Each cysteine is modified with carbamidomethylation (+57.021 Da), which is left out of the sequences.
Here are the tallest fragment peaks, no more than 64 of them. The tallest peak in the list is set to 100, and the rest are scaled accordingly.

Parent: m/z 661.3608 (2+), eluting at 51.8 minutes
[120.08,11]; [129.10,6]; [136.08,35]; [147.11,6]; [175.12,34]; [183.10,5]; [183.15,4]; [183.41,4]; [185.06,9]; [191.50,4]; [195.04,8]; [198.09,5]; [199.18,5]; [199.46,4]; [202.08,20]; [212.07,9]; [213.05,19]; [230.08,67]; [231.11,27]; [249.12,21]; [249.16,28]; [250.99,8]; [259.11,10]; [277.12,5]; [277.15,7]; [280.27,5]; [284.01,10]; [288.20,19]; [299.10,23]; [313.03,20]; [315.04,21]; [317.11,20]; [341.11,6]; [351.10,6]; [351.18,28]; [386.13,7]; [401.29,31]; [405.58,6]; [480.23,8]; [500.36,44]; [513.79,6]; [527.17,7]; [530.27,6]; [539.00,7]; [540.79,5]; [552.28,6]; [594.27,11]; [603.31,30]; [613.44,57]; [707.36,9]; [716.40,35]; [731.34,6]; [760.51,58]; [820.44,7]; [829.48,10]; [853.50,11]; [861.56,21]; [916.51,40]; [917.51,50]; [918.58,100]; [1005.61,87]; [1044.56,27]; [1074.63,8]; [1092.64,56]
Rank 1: DNSSGTFIVLIR
ID confidence: 0.99
Source protein: E3 ubiquitin-protein ligase RNF13 (RNF13, O43567); Location: 87-98; Observed mass: 1320.707 Da
What each peak is:
[120.08,11] (immonium F); [129.10,6] (unassigned); [136.08,35] (unassigned); [147.11,6] (unassigned); [175.12,34] (y1); [183.10,5] (unassigned); [183.15,4] (unassigned); [183.41,4] (unassigned); [185.06,9] (unassigned); [191.50,4] (unassigned); [195.04,8] (unassigned); [198.09,5] (unassigned); [199.18,5] (unassigned); [199.46,4] (unassigned); [202.08,20] (a2); [212.07,9] (b2-H2O); [213.05,19] (b2-NH3); [230.08,67] (b2); [231.11,27] (internal TF-H2O); [249.12,21] (internal TF); [249.16,28] (unassigned); [250.99,8] (unassigned); [259.11,10] (unassigned); [277.12,5] (unassigned); [277.15,7] (unassigned); [280.27,5] (unassigned); [284.01,10] (unassigned); [288.20,19] (y2); [299.10,23] (b3-H2O); [313.03,20] (unassigned); [315.04,21] (unassigned); [317.11,20] (b3); [341.11,6] (unassigned); [351.10,6] (unassigned); [351.18,28] (unassigned); [386.13,7] (b4-H2O); [401.29,31] (y3); [405.58,6] (unassigned); [480.23,8] (unassigned); [500.36,44] (y4); [513.79,6] (unassigned); [527.17,7] (unassigned); [530.27,6] (unassigned); [539.00,7] (unassigned); [540.79,5] (unassigned); [552.28,6] (unassigned); [594.27,11] (unassigned); [603.31,30] (unassigned); [613.44,57] (y5); [707.36,9] (unassigned); [716.40,35] (unassigned); [731.34,6] (unassigned); [760.51,58] (y6); [820.44,7] (unassigned); [829.48,10] (unassigned); [853.50,11] (unassigned); [861.56,21] (y7); [916.51,40] (unassigned); [917.51,50] (unassigned); [918.58,100] (y8); [1005.61,87] (y9); [1044.56,27] (unassigned); [1074.63,8] (y10-H2O); [1092.64,56] (y10)

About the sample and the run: Biological source: Homo sapiens. The protease here was trypsin. Fragmentation method: HCD.